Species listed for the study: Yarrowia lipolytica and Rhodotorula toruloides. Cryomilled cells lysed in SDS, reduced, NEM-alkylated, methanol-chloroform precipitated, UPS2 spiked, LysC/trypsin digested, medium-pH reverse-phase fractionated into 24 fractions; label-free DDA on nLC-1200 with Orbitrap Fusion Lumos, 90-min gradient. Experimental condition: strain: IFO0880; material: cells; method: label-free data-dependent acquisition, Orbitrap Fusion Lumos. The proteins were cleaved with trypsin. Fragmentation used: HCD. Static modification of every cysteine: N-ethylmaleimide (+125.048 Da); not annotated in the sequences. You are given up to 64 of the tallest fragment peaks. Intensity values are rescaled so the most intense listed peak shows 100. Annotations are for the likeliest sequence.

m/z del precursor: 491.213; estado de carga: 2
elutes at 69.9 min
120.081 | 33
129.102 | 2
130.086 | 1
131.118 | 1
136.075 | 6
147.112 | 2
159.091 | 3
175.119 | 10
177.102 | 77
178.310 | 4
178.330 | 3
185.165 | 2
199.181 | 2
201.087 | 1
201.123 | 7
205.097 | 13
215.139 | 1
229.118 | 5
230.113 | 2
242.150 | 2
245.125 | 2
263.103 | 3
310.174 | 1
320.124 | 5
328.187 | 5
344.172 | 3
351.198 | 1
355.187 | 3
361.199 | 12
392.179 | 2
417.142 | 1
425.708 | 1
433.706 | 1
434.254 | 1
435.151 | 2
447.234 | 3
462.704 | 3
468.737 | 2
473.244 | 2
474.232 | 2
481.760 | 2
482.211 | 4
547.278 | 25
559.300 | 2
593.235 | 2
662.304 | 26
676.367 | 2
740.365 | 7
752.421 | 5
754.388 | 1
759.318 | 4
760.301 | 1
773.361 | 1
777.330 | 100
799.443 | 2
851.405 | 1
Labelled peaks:
175.119,y1 +R
361.199,y2 +W
547.278,y3 +W
662.304,y4 +D
777.330,y5 +D
462.704,y6 2+ +F
205.097,b2 +GF
320.124,b3 +D
435.151,b4 +D
344.172,y2-NH3
759.318,y5-H2O
760.301,y5-NH3
417.142,b4-H2O
177.102,a2
482.211,parent-H2O 2+
263.103,internal FD
120.081,immonium F
159.091,immonium W
Matches: {"GFDDWWR": "99%"}
Chemical formula: C47H56N12O12 | Intensity explained: 78% | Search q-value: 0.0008 | Precursor neutral mass: 980.411 Da | Residues whose order the peaks leave open: none